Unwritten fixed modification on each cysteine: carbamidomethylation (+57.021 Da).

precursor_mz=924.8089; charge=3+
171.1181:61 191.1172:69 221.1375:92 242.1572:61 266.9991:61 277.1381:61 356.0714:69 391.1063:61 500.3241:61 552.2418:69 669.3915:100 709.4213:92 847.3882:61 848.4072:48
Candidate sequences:
1) FFEQM[Oxidation]IEIFFSFLRIYQIQEK, 60%
Observed mass: 2771.405 Da
Fragment assignments:
669.3915,y10^2
552.2418,b4
277.1381,b2-18

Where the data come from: Digest: trypsin.